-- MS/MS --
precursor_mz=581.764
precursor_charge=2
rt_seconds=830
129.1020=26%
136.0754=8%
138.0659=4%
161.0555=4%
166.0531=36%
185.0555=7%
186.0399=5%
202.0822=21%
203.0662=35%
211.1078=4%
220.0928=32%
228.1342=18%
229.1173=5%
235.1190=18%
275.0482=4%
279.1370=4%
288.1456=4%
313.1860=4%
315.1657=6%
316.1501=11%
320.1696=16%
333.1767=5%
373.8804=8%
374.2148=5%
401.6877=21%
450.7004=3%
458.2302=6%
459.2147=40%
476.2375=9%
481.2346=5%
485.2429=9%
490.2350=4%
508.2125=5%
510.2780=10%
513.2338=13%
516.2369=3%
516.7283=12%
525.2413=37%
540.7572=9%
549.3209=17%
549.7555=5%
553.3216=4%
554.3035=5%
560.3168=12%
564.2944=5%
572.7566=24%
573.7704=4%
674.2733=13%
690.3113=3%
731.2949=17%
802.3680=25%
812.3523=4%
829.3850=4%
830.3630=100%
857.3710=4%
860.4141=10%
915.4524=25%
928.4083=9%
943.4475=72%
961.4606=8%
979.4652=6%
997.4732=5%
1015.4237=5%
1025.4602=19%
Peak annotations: y1 (166.0531), y2 (279.1370), y7 (857.3710), y8 (928.4083), y9 (1025.4602), y9^2 (513.2338), b2 (235.1190), b9 (997.4732), y9-CH4SO (961.4606), y9-CH4SO^2 (481.2346), b3-H2O (288.1456), b9-H2O (979.4652), b9-H2O^2 (490.2350), precursor-H2O^2 (572.7566), immonium Y (136.0754)
Best hit: HPADKDYGLM[+15.9949], 99%
Molecular formula: C50H75N13O17S; Theoretical neutral mass: 1161.5125 Da; Protein match: Protein phosphatase inhibitor 2 (PPP1R2, P41236); Location: 57-66; Precursor neutral mass: 1161.513 Da

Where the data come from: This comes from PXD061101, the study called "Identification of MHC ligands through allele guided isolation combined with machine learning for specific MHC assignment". The sample was sourced from Homo sapiens. Conditions of this sample: strain: LP-1; material: cell line MHC class I immunopeptides; extract: 50% acetonitrile C18 elution. Prep note: protease digestion skipped. Spectra were recorded on Q Exactive using HCD fragmentation.